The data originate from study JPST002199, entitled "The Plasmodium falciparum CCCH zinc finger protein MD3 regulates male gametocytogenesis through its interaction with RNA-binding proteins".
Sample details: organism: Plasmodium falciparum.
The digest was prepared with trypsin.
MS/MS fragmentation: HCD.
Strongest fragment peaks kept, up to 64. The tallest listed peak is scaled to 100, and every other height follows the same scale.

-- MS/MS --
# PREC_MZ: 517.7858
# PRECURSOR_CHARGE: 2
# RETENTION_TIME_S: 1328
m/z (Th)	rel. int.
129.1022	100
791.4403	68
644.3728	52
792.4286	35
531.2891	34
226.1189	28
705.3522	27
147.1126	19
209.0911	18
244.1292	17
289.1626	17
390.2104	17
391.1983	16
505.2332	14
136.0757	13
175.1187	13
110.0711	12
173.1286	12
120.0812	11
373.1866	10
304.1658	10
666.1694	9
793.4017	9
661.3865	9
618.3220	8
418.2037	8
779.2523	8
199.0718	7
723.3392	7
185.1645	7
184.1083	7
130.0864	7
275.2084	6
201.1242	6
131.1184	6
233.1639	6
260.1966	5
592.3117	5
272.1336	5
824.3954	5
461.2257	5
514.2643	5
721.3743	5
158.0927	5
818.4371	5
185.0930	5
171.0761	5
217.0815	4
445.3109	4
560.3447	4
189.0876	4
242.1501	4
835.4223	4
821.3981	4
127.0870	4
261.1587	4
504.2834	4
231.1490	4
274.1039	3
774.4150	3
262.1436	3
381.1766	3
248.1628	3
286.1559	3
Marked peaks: 175.12 [y1 +R], 289.16 [y2 +N], 418.20 [y3 +E], 531.29 [y4 +I], 644.37 [y5 +I], 791.44 [y6 +F], 244.13 [b2 +DK], 391.20 [b3 +F], 504.28 [b4 +I], 158.09 [y1-NH3], 272.13 [y2-NH3], 514.26 [y4-NH3], 774.42 [y6-NH3], 226.12 [b2-H2O], 373.19 [b3-H2O], 120.08 [F immonium]
Leading candidate: DKFIIENR
Confidence: 99%
Calculated mass: 1033.5556 Da
Matched intensity: 38%
Bond coverage: 6 of 7
Neutral mass: 1033.557 Da